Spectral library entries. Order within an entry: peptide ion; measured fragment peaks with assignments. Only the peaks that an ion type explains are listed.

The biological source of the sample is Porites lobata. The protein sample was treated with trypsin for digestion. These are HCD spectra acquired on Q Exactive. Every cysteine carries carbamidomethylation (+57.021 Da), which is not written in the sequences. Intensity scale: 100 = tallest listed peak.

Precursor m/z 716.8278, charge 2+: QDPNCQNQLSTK
101.071 8 a1
129.102 10 y1-H2O
130.086 6 y1-NH3
147.113 17 y1
184.108 5 internal PN-CO
212.103 21 internal PN
216.098 9 a2
226.082 19 b2-H2O
227.066 13 b2-NH3
244.093 20 b2
248.160 17 y2
335.192 40 y3
372.134 6 internal PNC
438.161 4 b4-NH3
448.276 12 y4
455.189 6 b4
489.738 2 y8^2
500.191 6 internal PNCQ
546.763 2 y9^2
576.334 5 y5
586.279 4 y10-H2O^2
586.771 20 y10-NH3^2
595.285 100 y10^2
598.191 5 b5-NH3
614.233 3 internal PNCQN
652.797 3 y11^2
690.378 12 y6
707.822 42 parent-H2O^2
725.267 4 b6-H2O
742.292 2 internal PNCQNQ
801.409 4 y7-NH3
818.435 12 y7
961.439 3 y8-NH3
968.349 3 b8-NH3
978.465 15 y8
1075.478 3 y9-NH3
1080.443 3 b9-H2O
1092.509 10 y9
1189.562 31 y10
Estimated confidence: high